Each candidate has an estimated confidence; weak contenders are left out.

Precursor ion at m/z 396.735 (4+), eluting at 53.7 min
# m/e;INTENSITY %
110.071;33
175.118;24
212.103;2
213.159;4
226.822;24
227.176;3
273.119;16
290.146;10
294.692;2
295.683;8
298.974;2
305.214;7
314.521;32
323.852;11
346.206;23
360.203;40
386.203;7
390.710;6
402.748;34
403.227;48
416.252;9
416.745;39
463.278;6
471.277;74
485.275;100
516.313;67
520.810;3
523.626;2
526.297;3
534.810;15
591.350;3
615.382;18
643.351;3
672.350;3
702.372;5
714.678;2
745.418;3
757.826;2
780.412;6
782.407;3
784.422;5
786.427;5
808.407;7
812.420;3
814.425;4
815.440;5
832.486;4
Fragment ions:
110.071: imm(H)
175.118: y1
213.159: int VL
227.176: int LL
273.119: y2-NH3
290.146: y2
295.683: b2 2+
305.214: whole tag
323.852: b5 3+
360.203: b3 2+
386.203: y3-NH3
403.227: y3
416.745: b4 2+
485.275: b5 2+
516.313: y4
526.297: b6-NH3 2+
534.810: b6 2+
591.350: b7 2+
615.382: y5
702.372: b3-NH3
832.486: b4
Sequence: [TMTpro]-EREIHVLLDR, probability 0.85; else [TMTpro]-EREIHVILDR, probability 0.10
Leucine and isoleucine cannot be told apart here.
Modified residues: a TMTpro tag on the N-terminus
Formula: C63[13C]7H119N19[15N]2O20
Calculated mass: 1582.9116 Da
Matched intensity: 63%
Cleavages seen: 8 of 9
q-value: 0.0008
Protein match: Efflux transporter (nolG, Q6MIU0)
Protein positions: 181-190
Species: Bdellovibrio bacteriovorus
Neutral mass: 1582.911 Da
Residues the ladder does not order: E1-R2

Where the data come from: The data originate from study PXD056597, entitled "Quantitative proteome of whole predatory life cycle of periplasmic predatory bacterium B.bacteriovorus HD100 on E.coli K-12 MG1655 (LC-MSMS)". This one is from Bdellovibrio bacteriovorus HD100. Sample conditions: strain: HD100 and K-12 MG1655; material: cell pellet; genotype: wild type; medium: Ca/HEPES buffer. Enzyme used for proteolysis: trypsin. MS/MS acquired on Orbitrap Fusion Lumos.